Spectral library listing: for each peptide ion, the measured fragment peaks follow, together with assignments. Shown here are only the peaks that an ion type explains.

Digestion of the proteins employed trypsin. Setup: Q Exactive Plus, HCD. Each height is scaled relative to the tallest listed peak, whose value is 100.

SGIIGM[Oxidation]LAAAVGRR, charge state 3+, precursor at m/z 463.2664
112.087[5] "imm. R-NH3" / 117.065[3] "a2" / 145.060[7] "b2" / 175.118[19] "y1" / 230.149[3] "a3" / 258.143[26] "b3" / 318.145[4] "int(IGM[Oxidation])" / 350.712[6] "y7^2" / 371.223[2] "b4" / 377.549[2] "y11^3" /
388.240[3] "y3" / 407.255[8] "y8^2" / 448.770[9] "y9-CH4SO^2" / 470.279[3] "y4-NH3" / 477.282[99] "y10-CH4SO^2" / 480.765[4] "y9^2" / 487.314[3] "y4" / 509.281[40] "y10^2" / 533.824[100] "y11-CH4SO^2" / 541.318[4] "y5-NH3" /
557.305[8] "y11-NH3^2" / 565.823[40] "y11^2" / 590.370[8] "y12-CH4SO^2" / 612.349[8] "y6-NH3" / 622.362[3] "y12^2" / 629.375[6] "y6" / 683.390[7] "y7-NH3" / 700.413[3] "y7" / 796.469[4] "y8-NH3"
Estimated probability: 0.99

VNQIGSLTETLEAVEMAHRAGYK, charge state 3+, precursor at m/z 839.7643
173.127[4] "int(SL-CO)" / 186.123[8] "a2" / 187.143[4] "int(LT-CO)" / 197.092[13] "b2-NH3" / 197.128[11] "int(LT-H2O)" / 201.123[6] "int(SL)" / 214.118[36] "b2" / 214.153[12] "int(QI-CO)" / 215.138[7] "int(LT)" / 229.117[4] "int(VE)" /
240.133[6] "int(IGS-H2O)" / 242.150[7] "int(QI)" / 243.109[27] "int(NQ)" / 258.143[6] "int(IGS)" / 324.164[4] "b3-H2O" / 325.149[16] "b3-NH3" / 342.176[69] "b3" / 356.191[8] "int(NQI)" / 367.196[5] "y3" / 438.234[13] "y4" /
455.263[6] "b4" / 594.336[13] "y5" / 616.809[4] "y11^2" / 731.394[21] "y6" / 737.876[5] "y13^2" / 738.376[6] "y13^2 13C" / 788.399[14] "y14^2" / 802.431[20] "y7" / 852.919[11] "y15^2" / 903.443[35] "y16^2" /
933.470[23] "y8" / 959.986[17] "y17^2" / 994.502[4] "y18-H2O^2" / 1003.500[16] "y18^2" / 1023.011[15] "y19-H2O^2" / 1032.013[100] "y19^2" / 1044.506[4] "y9-H2O" / 1045.506[6] "y9-H2O 13C" / 1062.511[36] "y9" / 1079.555[8] "y20-H2O^2" /
1080.043[9] "y20-NH3^2" / 1088.555[33] "y20^2" / 1143.575[4] "y10-H2O" / 1144.074[14] "y21-NH3^2" / 1152.581[7] "y21^2" / 1161.578[26] "y10" / 1215.586[5] "y11-NH3" / 1232.618[31] "y11" / 1344.640[4] "y12-NH3" / 1361.659[27] "y12" /
1474.744[14] "y13" / 1575.787[12] "y14" / 1704.818[6] "y15"
Estimated probability: 0.99

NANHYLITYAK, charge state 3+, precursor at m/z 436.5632
110.071[34] "imm. H" / 129.102[100] "y1-H2O" / 130.086[36] "y1-NH3" / 136.075[82] "imm. Y" / 147.112[72] "y1" / 158.091[27] "a2" / 169.060[6] "b2-NH3" / 186.087[7] "b2" / 200.138[11] "y2-H2O" / 201.122[22] "y2-NH3" /
218.149[79] "y2" / 241.633[7] "y4^2" / 336.154[7] "int(TYA)" / 381.211[31] "y3" / 482.258[91] "y4" / 504.776[6] "y8^2" / 583.225[10] "b5-NH3" / 595.342[31] "y5" / 600.250[8] "b5" / 696.309[8] "b6-NH3" /
708.428[9] "y6" / 713.334[7] "b6" / 871.492[13] "y7"
Estimated probability: 0.99

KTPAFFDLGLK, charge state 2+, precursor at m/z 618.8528
86.097[100] "imm. L/I" / 101.107[4] "a1" / 120.080[41] "imm. F" / 129.102[85] "y1-H2O" / 130.086[12] "y1-NH3" / 147.112[18] "y1" / 212.138[6] "b2-H2O" / 230.149[8] "b2" / 260.196[4] "y2" / 316.165[4] "int(PAF)" /
317.218[3] "y3" / 430.301[11] "y4" / 504.279[12] "y9^2" / 545.329[4] "y5" / 578.257[5] "int(PAFFD)" / 692.399[8] "y6" / 839.464[13] "y7" / 910.502[9] "y8" / 1007.551[27] "y9" / 1108.600[4] "y10"
Estimated probability: 0.99